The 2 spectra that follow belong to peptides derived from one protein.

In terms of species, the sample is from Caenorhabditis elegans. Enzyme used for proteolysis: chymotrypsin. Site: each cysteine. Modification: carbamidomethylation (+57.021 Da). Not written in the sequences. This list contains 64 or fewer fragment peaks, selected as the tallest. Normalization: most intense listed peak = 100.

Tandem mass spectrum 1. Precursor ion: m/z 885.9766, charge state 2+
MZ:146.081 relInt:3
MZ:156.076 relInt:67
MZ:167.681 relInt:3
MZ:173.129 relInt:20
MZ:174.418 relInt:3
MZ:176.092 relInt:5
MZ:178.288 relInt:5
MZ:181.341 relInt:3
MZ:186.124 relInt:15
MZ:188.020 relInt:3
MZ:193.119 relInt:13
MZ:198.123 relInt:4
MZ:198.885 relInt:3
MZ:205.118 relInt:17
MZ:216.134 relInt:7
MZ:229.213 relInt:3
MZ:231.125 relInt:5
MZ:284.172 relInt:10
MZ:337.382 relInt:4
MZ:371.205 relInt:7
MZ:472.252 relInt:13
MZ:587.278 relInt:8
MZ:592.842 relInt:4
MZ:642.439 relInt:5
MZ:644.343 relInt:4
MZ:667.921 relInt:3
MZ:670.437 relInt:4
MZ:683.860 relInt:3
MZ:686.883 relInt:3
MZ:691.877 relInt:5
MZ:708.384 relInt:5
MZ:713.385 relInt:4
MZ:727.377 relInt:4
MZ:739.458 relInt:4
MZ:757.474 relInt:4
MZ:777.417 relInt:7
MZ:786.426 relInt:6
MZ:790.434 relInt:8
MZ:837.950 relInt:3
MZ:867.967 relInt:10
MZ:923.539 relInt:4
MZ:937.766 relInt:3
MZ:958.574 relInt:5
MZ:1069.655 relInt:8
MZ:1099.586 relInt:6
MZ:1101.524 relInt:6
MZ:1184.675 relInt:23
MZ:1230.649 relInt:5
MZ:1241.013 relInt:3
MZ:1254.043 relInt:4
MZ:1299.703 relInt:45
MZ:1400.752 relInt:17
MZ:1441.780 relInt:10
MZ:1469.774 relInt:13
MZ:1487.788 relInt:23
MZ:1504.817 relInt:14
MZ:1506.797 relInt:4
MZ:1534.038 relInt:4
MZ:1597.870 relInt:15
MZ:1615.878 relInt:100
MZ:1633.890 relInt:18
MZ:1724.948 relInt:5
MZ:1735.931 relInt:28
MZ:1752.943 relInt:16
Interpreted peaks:
mz,ion
156.08,y1
284.17,y2
371.21,y3
472.25,y4
587.28,y5
1101.52,y10
670.44,b6
757.47,b7
1069.66,b10
1184.68,b11
592.84,b11^2+
1299.70,b12
1400.75,b13
1487.79,b14
1615.88,b15
739.46,b7-H2O
923.54,b9-H2O
691.88,b13-H2O^2+
1469.77,b14-H2O
1597.87,b15-H2O
173.13,a2
642.44,a6
186.12,int(GK)
198.12,int(SK-H2O)
216.13,int(SK)
Peptide call: SIGKKRSPSKDDTSKH (confident, 99%)

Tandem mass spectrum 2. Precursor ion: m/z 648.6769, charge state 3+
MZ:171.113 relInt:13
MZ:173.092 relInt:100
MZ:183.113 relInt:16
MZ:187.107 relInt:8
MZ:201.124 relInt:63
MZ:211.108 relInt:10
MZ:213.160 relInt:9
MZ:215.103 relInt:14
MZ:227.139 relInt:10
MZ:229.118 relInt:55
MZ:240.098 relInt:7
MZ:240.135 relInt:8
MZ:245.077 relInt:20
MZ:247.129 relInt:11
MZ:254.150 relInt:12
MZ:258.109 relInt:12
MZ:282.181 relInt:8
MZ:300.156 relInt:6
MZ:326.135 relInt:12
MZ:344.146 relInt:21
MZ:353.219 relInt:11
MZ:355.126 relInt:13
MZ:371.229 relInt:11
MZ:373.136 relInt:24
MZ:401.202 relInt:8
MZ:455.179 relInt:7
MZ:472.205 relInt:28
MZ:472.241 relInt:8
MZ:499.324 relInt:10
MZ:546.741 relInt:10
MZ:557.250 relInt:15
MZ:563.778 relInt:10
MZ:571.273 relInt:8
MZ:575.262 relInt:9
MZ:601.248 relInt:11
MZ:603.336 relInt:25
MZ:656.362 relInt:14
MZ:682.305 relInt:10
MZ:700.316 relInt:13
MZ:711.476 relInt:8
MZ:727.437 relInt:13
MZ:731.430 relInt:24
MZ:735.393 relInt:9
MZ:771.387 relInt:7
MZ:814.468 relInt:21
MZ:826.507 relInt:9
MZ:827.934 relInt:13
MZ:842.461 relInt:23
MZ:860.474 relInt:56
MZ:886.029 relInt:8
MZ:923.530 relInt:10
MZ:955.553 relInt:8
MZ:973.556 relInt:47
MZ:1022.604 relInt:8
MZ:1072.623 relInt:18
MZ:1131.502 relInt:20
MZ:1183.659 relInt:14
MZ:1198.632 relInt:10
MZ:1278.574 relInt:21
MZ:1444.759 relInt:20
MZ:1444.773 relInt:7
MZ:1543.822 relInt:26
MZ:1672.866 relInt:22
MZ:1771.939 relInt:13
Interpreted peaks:
mz,ion
247.13,y2
603.34,y5
731.43,y6
860.47,y7
973.56,y8
1072.62,y9
1444.76,y12
1543.82,y13
1672.87,y14
1771.94,y15
173.09,b2
401.20,b4
735.39,b13^2+
229.12,y2-H2O
344.15,y3-H2O
842.46,y7-H2O
955.55,y8-H2O
1183.66,y10-NH3
656.36,y11-H2O^2+
827.93,y14-H2O^2+
254.15,b3-H2O
171.11,int(AV)
187.11,int(VD-CO)
213.16,int(VI)
215.10,int(VD)
240.10,int(EQ-H2O)
245.08,int(DE)
258.11,int(EQ)
300.16,int(AVE)
353.22,int(IEK-H2O)
355.13,int(DEQ-H2O)
371.23,int(IEK)
373.14,int(DEQ)
472.21,int(VDEQ)
472.24,int(KLDD)
499.32,int(IEKK)
Peptide call: TAVEVDEQVIEKKLDDL (confident, 99%)

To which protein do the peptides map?
CSD domain-containing protein (cey-3, P91398).

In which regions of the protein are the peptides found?
TAVEVDEQVIEKKLDDL (7-23), SIGKKRSPSKDDTSKH (24-39).

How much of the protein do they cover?
They account for 33 of the protein's 265 residues (12%).